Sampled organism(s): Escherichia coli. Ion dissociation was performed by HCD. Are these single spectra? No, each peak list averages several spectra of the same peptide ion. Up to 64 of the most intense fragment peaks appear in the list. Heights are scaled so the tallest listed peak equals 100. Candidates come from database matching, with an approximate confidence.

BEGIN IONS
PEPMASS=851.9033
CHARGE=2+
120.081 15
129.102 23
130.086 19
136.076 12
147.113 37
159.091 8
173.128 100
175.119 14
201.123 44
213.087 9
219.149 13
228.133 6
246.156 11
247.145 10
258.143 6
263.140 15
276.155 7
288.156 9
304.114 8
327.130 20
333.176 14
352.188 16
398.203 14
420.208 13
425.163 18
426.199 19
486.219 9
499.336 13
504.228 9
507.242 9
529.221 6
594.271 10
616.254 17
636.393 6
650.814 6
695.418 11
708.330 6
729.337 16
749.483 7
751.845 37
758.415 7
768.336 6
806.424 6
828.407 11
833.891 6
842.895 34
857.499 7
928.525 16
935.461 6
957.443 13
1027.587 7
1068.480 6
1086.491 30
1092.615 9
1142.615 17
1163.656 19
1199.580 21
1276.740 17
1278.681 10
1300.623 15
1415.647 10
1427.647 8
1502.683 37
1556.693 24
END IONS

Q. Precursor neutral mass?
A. The calculation (m/z − 1.00728) × 2 returns 1701.792 Da.

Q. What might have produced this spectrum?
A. SLSDTLEEVLSSSGEK + a sodium ion in place of a proton (+21.982 Da) (site open)
Assignment confidence: confident
Also possible: none

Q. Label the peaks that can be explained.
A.
147.113  y1+
276.155  y2+
333.176  y3+
420.208  y4+
507.242  y5+
594.271  y6+
806.424  y8+
935.461  y9+
1086.491  y10+
1199.580  y11+
1300.623  y12+
650.814  y12++
1415.647  y13+
708.330  y13++
1502.683  y14+
751.845  y14++
201.123  b2+
288.156  b3+
504.228  b5+
768.336  b7+
1427.647  b14+
1556.693  b15+
129.102  y1-H2O+
130.086  y1-NH3+
258.143  y2-H2O+
1068.480  y10-H2O+
486.219  b5-H2O+
173.128  a2+
842.895  parent-H2O++
304.114  int. SDT

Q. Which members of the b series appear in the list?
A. b2, b3, b5, b7, b14 and b15.